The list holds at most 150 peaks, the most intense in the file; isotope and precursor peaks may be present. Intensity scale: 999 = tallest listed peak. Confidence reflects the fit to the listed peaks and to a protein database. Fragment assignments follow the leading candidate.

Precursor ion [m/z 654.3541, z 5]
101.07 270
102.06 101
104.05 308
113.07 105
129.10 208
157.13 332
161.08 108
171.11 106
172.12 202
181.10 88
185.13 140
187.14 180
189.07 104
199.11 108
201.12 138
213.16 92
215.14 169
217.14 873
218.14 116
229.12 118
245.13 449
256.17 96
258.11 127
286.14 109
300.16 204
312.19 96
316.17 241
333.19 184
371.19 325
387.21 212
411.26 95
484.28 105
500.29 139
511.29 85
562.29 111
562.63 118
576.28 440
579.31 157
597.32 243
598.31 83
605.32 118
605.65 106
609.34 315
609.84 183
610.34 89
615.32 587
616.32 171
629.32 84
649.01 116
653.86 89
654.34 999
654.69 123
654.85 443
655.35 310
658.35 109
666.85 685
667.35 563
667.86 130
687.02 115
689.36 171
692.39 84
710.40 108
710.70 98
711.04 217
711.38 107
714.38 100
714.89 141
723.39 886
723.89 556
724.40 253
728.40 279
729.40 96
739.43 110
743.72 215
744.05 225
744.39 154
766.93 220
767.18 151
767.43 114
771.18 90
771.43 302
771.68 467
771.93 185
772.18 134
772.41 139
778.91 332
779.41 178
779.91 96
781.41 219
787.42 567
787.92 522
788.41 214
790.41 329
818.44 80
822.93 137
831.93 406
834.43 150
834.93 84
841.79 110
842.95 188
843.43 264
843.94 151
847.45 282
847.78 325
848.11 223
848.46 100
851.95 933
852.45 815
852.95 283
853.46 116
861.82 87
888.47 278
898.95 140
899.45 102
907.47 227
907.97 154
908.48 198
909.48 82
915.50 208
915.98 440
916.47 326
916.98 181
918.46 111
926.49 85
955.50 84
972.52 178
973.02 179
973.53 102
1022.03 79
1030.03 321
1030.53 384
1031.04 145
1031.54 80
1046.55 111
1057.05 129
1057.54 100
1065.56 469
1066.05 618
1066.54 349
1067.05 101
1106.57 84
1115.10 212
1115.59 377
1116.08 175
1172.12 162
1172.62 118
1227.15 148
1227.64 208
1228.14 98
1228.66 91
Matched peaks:
y10^2+	609.34
y11^2+ +D	666.85
y12^2+ +L	723.39
y13^2+ +Q	787.42
y14^2+ +E	851.95
y15^2+ +Q	915.98
y16^2+ +L	972.52
y17^2+ +D	1030.03
y17^3+	687.02
y18^2+ +A	1065.56
y18^3+	710.70
y19^3+ +V	743.72
y20^3+ +L	781.41
y22^3+ +PT	847.45
b2 +ML	245.13
b3 +A	316.17
b4 +A	387.21
b5 +I	500.29
b6 +D	615.32
b7 +L	728.40
y1-H2O	129.10
y11-NH3^2+	658.35
y12-NH3^2+	714.89
y13-NH3^2+	778.91
y14-H2O^2+	842.95
y14-NH3^2+	843.43
y15-NH3^2+	907.47
y19-NH3^2+	1106.57
a2	217.14
internal-LA-CO	157.13
internal-VA	171.11
internal-PT-H2O	181.10
internal-LA	185.13
internal-TL-CO	187.14
internal-PT	199.11
internal-ID-CO	201.12
internal-LV	213.16
internal-TL	215.14
internal-ID	229.12
internal-LAA	256.17
internal-QE	258.11
internal-VAD	286.14
internal-AID	300.16
internal-LPT	312.19
internal-LQE	371.19
internal-PTLV	411.26
internal-PTLVAD	597.32
Q immonium	101.07
E immonium	102.06
M immonium	104.05
a2 isotope	218.14
y10^2+ isotope	609.84
y10^2+ 2nd isotope	610.34
b6 isotope	616.32
y11^2+ isotope	667.35
y11^2+ 2nd isotope	667.86
y18^3+ isotope	711.04
y18^3+ 2nd isotope	711.38
y12^2+ isotope	723.89
y12^2+ 2nd isotope	724.40
b7 isotope	729.40
y19^3+ isotope	744.05
y19^3+ 2nd isotope	744.39
y13-NH3^2+ isotope	779.41
y13-NH3^2+ 2nd isotope	779.91
y13^2+ isotope	787.92
y14-NH3^2+ isotope	843.94
y22^3+ isotope	847.78
y22^3+ 2nd isotope	848.11
y14^2+ isotope	852.45
y14^2+ 2nd isotope	852.95
y15-NH3^2+ isotope	907.97
y15-NH3^2+ 2nd isotope	908.48
y16^2+ isotope	973.02
y17^2+ isotope	1030.53
y17^2+ 2nd isotope	1031.04
y17^2+ 3rd isotope	1031.54
Top hit: MLAAIDLPTLVADLQEQLDNTNSKQNKRK
Probability correct: 0.99
Modified residues: none; Molecular formula: C139H239N41O47S; Calculated monoisotopic mass: 3266.7293 Da; Mass error: +1.5 ppm; Cleavages seen: 17 of 28; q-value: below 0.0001; From protein: DNA-directed RNA polymerase subunit beta' (rpoC, B2UQY1); Measured neutral mass: 3266.734 Da; Residues whose order the peaks leave open: M1-L2, P8-T9, N20-K29
Probable co-eluting peptide: GMLTGLKDVMQTIGADWK, 3+, precursor 655.34. Ions: b2 189.07, y2 333.19, y5 576.28, y6 689.36, y7 790.41, b9 915.50, y8 918.46

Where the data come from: Taxon: Akkermansia muciniphila ATCC BAA-835. Conditions of this sample: strain: MucT (ATCC BAA-835); material: cells; medium: basal medium; treatment: vehicle control; time: 12 h. Digestion of the proteins employed trypsin. The instrument was Orbitrap Exploris 480, and the fragmentation method was HCD.